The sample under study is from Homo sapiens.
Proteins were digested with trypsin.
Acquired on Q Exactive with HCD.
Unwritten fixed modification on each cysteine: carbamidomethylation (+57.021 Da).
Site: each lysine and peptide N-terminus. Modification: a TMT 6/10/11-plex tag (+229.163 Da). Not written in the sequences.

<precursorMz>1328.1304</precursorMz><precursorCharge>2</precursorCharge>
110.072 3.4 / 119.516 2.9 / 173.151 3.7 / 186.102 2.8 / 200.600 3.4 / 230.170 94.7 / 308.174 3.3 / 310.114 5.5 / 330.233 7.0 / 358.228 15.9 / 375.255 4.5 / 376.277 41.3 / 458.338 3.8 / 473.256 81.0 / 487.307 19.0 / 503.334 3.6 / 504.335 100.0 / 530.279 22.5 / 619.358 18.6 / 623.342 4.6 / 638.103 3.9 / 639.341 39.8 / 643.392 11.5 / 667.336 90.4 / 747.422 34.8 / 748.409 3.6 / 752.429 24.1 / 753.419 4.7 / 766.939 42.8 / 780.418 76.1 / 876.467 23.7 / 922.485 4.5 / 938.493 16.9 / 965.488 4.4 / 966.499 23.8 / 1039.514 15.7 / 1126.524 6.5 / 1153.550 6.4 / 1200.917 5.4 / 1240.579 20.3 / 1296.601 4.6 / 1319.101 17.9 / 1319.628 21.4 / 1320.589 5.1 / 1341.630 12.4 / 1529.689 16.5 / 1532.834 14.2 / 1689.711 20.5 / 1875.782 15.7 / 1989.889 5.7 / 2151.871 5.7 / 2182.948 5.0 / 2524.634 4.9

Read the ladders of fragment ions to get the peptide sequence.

The uncharged mass of the precursor at m/z 1328.1304 (2+) is 2654.246 Da.

With water plus a proton (19.018) as the starting point, the y ladder from the C-terminus reads:
y1 376.277: +357.259 = K(+229.16)
y2 504.335: +128.058 = Q
y3 619.358: +115.023 = D
y4 747.422: +128.064 = Q
y5 876.467: +129.045 = E
y6 1039.514: +163.047 = Y
y7 1153.550: +114.036 = N
y8 1240.579: +87.029 = S
y9 1341.630: +101.051 = T
Taking the last y ion from MH+ leaves 1313.62 = an unread stretch

Stepping through the b ions from the N-terminus, beginning from a proton (1.007):
b1 358.228: +357.221 = Q with the terminal +229.16
b2 473.256: +115.028 = D
b3 530.279: +57.023 = G
b4 667.336: +137.057 = H
b5 780.418: +113.082 = L/I
b6 966.499: +186.081 = W
b7 1126.524: +160.025 = C(+57.02)

The complement of y 1341.630 lies 188.11 from b 1126.524: an unread stretch

The steps fix QDGHLWC[188.11 Da]TSNYEQDQK, where a mass stands for residues that they leave open. I and L are not distinguished.

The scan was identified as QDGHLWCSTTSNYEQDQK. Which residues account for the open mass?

188.11 = ST (calculated 188.080)
Whole peptide: calculated 2654.244 Da, measured 2654.246.

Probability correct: 99%
Fragment matches: imm H at 110.072, intact tag at 230.170, GHL internal at 308.174, DGH internal at 310.114, a1 at 330.233, b1 at 358.228, y1 at 376.277, b2 at 473.256, y2-NH3 at 487.307, y2 at 504.335, b3 at 530.279, y3 at 619.358, a4 at 639.341, b4 at 667.336, y4 at 747.422, a5 at 752.429, b5 at 780.418, y5 at 876.467, b6 at 966.499, y6 at 1039.514, b7 at 1126.524, y7 at 1153.550, y8 at 1240.579, b9-H2O at 1296.601, p-H2O²⁺ at 1319.101, p-NH3²⁺ at 1319.628, y9 at 1341.630